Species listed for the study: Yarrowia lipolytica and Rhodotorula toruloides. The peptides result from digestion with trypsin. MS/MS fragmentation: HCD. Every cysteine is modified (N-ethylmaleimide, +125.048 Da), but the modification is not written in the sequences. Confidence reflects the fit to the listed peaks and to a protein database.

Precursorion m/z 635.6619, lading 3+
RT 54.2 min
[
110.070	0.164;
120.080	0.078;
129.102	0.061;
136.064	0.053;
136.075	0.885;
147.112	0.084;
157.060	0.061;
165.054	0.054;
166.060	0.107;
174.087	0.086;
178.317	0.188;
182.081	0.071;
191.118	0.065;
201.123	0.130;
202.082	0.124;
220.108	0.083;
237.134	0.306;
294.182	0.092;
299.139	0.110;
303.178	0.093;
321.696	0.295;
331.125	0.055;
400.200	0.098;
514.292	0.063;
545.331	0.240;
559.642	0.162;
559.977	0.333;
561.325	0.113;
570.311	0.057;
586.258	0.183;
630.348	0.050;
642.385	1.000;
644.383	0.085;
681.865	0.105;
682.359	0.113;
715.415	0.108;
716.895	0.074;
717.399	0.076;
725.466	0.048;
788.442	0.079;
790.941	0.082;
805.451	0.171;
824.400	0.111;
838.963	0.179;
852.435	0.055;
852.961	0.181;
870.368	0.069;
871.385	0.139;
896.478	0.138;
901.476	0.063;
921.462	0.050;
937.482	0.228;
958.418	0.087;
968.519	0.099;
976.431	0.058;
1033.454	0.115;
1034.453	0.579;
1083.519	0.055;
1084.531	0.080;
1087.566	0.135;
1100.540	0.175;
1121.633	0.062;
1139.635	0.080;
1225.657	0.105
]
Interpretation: NSEVIHSGIYYPPTSLK (high)
Formula: C87H133N21O27
Share of listed intensity explained: 45%
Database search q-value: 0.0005
Taxon: Rhodotorula toruloides
Observed mass: 1903.964 Da
Order taken from the database: N1-S2, V4-I5, S7-G8, P13-L16
Annotated peaks: 147.112 [y1], 545.331 [y5], 642.385 [y6], 321.696 [y6(2+)], 805.451 [y7], 968.519 [y8], 1225.657 [y11], 681.865 [y12(2+)], 202.082 [b2], 331.125 [b3], 824.400 [b8], 937.482 [b9], 1100.540 [b10], 129.102 [y1-H2O], 1083.519 [b10-NH3], 174.087 [a2], 201.123 [SL internal], 110.070 [immonium H], 136.075 [immonium Y]